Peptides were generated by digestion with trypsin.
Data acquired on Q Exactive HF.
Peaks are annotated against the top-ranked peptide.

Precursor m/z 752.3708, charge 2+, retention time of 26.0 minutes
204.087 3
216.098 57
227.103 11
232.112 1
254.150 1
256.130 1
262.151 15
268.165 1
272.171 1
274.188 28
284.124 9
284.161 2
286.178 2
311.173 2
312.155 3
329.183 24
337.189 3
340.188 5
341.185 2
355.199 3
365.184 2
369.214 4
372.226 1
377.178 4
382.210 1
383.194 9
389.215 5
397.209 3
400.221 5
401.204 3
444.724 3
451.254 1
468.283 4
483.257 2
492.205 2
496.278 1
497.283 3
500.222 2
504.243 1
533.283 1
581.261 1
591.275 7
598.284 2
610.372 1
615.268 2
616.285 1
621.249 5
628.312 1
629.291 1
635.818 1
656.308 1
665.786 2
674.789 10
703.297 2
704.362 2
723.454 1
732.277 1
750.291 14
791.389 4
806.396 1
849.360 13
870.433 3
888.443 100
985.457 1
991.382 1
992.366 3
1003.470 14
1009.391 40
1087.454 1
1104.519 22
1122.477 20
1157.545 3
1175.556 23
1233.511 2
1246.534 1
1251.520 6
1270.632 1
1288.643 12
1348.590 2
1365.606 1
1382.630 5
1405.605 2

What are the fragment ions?
274.188 y2
389.215 y3
504.243 y4
591.275 y5
704.362 y6
791.389 y7
888.443 y8
444.724 y8++
1003.470 y9
1104.519 y10
1175.556 y11
1288.643 y12
216.098 b2
329.183 b3
400.221 b4
870.433 y8-H2O
985.457 y9-H2O
1157.545 y11-H2O
1270.632 y12-H2O
635.818 y12-H2O++
311.173 b3-H2O
312.155 b3-NH3
382.210 b4-H2O
383.194 b4-NH3
483.257 b5-H2O
598.284 b6-H2O
372.226 a4
268.165 internal LAT-H2O
286.178 internal LAT
401.204 internal LATD

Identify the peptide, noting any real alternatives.
SQLATDPSISDDVR
Match probability: 0.99
Looks chimeric with: VGPEIC[Carbamidomethyl]VEEDDSR (2+, m/z 752.83): b3 254.150, y2 262.151, y3 377.178, y4 492.205, b5 496.278, y5 621.249, b6 656.308, y6 750.291, y7 849.360, y8 1009.391, y9 1122.477, y10 1251.520